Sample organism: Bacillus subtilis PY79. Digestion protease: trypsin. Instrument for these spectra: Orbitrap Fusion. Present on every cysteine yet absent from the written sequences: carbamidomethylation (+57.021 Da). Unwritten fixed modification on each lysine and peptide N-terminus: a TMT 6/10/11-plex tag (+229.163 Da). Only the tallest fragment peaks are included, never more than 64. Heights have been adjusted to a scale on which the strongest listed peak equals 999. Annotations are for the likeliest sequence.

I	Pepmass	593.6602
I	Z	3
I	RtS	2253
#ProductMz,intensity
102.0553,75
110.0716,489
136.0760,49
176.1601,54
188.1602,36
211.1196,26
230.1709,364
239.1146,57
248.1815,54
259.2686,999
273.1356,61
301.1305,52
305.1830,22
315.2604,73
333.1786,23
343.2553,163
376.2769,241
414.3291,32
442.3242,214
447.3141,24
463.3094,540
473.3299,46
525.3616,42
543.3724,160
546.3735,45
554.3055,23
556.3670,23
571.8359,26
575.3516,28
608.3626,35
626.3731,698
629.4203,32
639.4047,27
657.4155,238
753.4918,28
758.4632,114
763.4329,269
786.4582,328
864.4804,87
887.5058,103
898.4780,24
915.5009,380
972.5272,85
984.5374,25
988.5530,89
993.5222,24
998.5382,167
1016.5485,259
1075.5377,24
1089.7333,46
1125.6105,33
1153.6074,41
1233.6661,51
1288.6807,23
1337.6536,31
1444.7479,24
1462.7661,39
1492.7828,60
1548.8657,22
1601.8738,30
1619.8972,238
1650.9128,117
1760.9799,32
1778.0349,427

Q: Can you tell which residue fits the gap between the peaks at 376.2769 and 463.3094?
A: The spacing of 87.0325 matches serine (S), whose residue mass is 87.0320.

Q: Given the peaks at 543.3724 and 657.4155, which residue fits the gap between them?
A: The observed gap, 114.0431, agrees with the residue mass of asparagine (N), 114.0429.

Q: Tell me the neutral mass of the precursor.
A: 1777.959 Da, from (m/z − 1.00728) × 3.

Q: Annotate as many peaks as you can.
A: 376.28 (y1 +K), 463.31 (y2 +S), 626.37 (y3 +Y), 763.43 (y4 +H), 864.48 (y5 +T), 993.52 (y6 +E), 1337.65 (y9 +TNE), 343.26 (b1 +L), 442.32 (b2 +V), 543.37 (b3 +T), 657.42 (b4 +N), 786.46 (b5 +E), 915.50 (b6 +E), 1016.55 (b7 +T), 1153.61 (b8 +H), 608.36 (y3-H2O), 525.36 (b3-H2O), 639.40 (b4-H2O), 898.48 (b6-NH3), 998.54 (b7-H2O), 315.26 (a1), 414.33 (a2), 629.42 (a4), 758.46 (a5), 887.51 (a6), 988.55 (a7), 1125.61 (a8), 211.12 (internal TH-CO), 239.11 (internal TH), 273.14 (internal HY-CO), 301.13 (internal HY), 102.06 (imm. E), 110.07 (imm. H), 136.08 (imm. Y), 230.17 (cleaved tag)

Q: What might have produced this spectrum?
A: LVTNEETHYSK
Confidence: almost certain, 99%

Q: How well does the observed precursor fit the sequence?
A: Calculated m/z 593.6611 implies an error of -1.6 ppm.

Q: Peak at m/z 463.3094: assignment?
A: What appears at m/z 463.3094 is y2, namely the last 2 residues (SK), charge 1+.

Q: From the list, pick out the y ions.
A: y1, y2, y3, y4, y5, y6 and y9.

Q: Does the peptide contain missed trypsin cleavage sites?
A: No site was missed.